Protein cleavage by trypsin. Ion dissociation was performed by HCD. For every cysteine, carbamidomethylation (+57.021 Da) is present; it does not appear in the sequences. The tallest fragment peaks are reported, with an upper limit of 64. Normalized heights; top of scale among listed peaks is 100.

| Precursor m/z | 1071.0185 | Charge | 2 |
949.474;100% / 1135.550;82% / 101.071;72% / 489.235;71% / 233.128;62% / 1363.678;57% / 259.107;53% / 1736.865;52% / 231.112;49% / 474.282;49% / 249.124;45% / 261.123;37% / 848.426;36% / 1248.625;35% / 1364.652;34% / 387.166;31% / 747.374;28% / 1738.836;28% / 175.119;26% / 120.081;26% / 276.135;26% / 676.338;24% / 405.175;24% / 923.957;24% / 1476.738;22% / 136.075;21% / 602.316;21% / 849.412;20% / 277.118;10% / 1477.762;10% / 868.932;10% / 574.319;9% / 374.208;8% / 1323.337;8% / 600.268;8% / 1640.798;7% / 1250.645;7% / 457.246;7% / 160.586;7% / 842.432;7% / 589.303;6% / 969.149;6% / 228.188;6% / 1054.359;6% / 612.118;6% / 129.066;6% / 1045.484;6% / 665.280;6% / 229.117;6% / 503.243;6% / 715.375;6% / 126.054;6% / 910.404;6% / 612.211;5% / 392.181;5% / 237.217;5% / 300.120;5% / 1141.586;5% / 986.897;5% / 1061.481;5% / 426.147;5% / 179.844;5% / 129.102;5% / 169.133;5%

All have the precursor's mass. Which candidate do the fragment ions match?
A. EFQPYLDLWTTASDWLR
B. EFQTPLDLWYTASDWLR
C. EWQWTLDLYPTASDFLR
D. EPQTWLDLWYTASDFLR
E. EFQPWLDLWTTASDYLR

A.

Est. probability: 0.99
Fragment assignments: 101.071 [Q immonium] | 120.081 [F immonium] | 136.075 [Y immonium] | 175.119 [y1] | 229.117 [internal LD] | 233.128 [internal PY-CO] | 249.124 [a2] | 259.107 [b2-H2O] | 261.123 [internal PY] | 276.135 [internal FQ] | 277.118 [b2] | 374.208 [internal PYL] | 387.166 [b3-H2O] | 392.181 [internal YLD] | 405.175 [b3] | 474.282 [y3] | 489.235 [internal PYLD] | 589.303 [y4] | 602.316 [internal PYLDL] | 665.280 [b5] | 676.338 [y5] | 747.374 [y6] | 848.426 [y7] | 868.932 [y14++] | 923.957 [y15-H2O++] | 949.474 [y8] | 1135.550 [y9] | 1248.625 [y10] | 1363.678 [y11] | 1476.738 [y12] | 1736.865 [y14]